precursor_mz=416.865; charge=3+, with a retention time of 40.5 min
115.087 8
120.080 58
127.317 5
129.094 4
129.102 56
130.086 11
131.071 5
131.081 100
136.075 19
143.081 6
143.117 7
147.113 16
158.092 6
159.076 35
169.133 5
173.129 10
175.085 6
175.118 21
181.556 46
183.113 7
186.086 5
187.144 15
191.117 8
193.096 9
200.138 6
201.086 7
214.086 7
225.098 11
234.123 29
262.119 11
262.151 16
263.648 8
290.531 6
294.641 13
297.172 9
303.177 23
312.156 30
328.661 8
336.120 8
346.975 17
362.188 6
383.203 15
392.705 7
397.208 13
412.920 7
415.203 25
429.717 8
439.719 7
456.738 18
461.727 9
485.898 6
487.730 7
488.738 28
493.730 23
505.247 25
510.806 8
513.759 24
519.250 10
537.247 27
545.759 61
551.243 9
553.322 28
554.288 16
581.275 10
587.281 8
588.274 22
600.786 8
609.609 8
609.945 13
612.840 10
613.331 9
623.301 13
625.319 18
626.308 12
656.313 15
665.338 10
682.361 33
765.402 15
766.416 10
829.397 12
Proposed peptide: SANFM[Oxidation]EHIQR - 0.99
Modified residues: oxidation on M5 | Explained intensity: 43% | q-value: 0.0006 | Protein: E3 ubiquitin-protein ligase RNF114 (Rnf114, Q9ET26) | Location: 189-198 | Species: Mus musculus | Measured neutral mass: 1247.573 Da | Order not shown by the fragments: H7-I8
Fragment ions: 120.080 = immonium F | 131.081 = a2 | 158.092 = y1-NH3 | 159.076 = b2 | 175.118 = y1 | 303.177 = y2 | 383.203 = y6-CH4SO++ | 415.203 = y6++ | 456.738 = y7-CH4SO++ | 488.738 = y7++ | 513.759 = y8-CH4SO++ | 537.247 = y8-NH3++ | 545.759 = y8++ | 553.322 = y4 | 581.275 = y9++ | 665.338 = y5-NH3 | 682.361 = y5 | 765.402 = y6-CH4SO | 829.397 = y6

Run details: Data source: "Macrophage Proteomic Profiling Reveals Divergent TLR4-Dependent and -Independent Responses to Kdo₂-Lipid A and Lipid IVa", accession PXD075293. The sample was taken from Mus musculus. Experimental condition: strain: immortalized bone-marrow-derived macrophages (iBMDM); material: cells; genotype: wild type; treatment: Pam3CSK4 priming then transfected Kdo2-lipid A (double stimulation); time: 6 h priming then 24 h transfection. The digest was prepared with trypsin. Mass spectrometer LTQ Orbitrap Elite, fragmentation HCD.